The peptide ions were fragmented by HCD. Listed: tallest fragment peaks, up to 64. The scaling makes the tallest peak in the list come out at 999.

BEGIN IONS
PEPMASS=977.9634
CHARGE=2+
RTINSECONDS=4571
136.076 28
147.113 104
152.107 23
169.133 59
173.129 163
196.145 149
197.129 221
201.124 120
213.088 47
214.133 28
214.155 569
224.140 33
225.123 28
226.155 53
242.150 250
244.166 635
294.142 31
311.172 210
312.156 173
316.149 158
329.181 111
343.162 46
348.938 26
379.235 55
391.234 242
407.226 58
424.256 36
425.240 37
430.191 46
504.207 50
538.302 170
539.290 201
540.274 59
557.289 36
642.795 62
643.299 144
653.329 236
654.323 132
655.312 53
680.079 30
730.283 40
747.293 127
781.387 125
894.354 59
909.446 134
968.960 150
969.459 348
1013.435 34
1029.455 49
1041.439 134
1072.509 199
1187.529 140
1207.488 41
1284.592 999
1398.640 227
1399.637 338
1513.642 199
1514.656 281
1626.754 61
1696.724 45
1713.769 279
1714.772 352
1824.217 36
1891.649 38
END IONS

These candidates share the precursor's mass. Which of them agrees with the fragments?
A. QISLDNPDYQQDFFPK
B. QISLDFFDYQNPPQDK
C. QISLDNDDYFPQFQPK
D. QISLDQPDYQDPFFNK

(A)
Totals of matched b and y ions: 18 for A, 8 for B, 11 for C and 8 for D.

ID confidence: 99%
Matched peaks:
- y10, 1284.592
- y2, 244.166
- a2, 214.155
- y14 isotope, 1714.772
- precursor-NH3++, 969.459
- y11 isotope, 1399.637
- y12 isotope, 1514.656
- y14, 1713.769
- b2, 242.150
- y3, 391.234
- y5, 653.329
- y11, 1398.640
- b3-H2O, 311.172
- b5-H2O, 539.290
- y12, 1513.642
- y8, 1072.509
- b3-NH3, 312.156
- y4, 538.302
- int(IS-CO), 173.129
- int(SLD), 316.149
- precursor-H2O++, 968.960
- y9, 1187.529
- y7, 909.446
- int(PDYQQD), 747.293
- y6, 781.387
- int(IS), 201.124
- b3, 329.181
- y1, 147.113
- y10++, 642.795
- y13, 1626.754
- b5-NH3, 540.274
- y2-H2O, 226.155
- int(PDYQ), 504.207
- b9-NH3, 1029.455
- int(PD), 213.088
- int(SLDN), 430.191
- int(LDN), 343.162
- y14-NH3, 1696.724
- b4-NH3, 425.240
- b5, 557.289
- b4-H2O, 424.256
- b2-H2O, 224.140
- imm(Y), 136.076
- b2-NH3, 225.123